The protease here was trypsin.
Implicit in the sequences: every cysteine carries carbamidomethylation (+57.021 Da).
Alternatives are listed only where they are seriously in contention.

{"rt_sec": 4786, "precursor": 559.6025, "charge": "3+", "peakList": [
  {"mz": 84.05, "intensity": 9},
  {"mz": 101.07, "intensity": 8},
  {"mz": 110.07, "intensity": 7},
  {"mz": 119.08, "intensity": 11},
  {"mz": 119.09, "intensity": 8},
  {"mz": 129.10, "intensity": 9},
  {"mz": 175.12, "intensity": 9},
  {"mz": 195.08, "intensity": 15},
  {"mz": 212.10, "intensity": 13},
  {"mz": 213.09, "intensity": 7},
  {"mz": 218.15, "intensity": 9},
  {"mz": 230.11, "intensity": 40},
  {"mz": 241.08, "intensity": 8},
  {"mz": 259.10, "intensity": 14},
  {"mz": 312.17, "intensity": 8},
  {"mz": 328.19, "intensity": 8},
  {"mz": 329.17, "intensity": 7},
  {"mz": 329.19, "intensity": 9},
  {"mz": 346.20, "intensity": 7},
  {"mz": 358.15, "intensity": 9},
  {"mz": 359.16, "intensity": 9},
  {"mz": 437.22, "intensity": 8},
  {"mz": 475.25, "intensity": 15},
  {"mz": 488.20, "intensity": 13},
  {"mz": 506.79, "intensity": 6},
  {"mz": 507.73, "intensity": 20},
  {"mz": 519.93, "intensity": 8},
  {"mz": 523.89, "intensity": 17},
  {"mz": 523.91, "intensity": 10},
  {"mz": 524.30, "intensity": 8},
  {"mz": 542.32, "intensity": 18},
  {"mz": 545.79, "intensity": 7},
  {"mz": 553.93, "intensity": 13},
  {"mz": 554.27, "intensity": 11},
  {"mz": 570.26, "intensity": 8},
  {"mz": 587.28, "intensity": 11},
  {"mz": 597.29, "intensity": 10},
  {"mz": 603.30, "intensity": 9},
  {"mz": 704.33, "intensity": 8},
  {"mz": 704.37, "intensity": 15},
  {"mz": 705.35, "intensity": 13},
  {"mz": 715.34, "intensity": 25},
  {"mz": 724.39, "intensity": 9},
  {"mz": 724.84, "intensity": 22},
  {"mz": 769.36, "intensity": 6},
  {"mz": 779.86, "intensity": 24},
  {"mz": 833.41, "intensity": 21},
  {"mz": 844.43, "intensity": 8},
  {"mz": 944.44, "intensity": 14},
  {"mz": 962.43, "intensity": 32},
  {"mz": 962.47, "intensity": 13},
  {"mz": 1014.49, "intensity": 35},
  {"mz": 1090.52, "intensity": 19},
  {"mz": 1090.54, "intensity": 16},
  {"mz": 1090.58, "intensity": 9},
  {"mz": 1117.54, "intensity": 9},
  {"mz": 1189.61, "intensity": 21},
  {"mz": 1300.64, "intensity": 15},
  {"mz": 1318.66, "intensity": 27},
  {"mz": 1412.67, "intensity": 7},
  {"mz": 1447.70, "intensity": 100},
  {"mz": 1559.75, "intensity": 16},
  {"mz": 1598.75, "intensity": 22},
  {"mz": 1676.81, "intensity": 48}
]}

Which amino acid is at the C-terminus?
Lysine (K).

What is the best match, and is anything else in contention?
EQESIKEETQEQAK - 0.98

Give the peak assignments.
1676.81 (prec), 230.11 (a_2), 962.43 (y_8), 715.34 (b_6), 833.41 (y_7), 1090.54 (y_9), 475.25 (y_4), 704.37 (y_6), 944.44 (y_8-H2O), 553.93 (prec-NH3+++), 488.20 (int. EETQ), 587.28 (b_5), 359.16 (a_3), 603.30 (y_5), 129.10 (y_1-H2O), 218.15 (y_2), 241.08 (b_2-NH3), 101.07 (y_2-NH3++), 570.26 (b_5-NH3), 844.43 (b_7), 329.17 (y_3-NH3), 346.20 (y_3)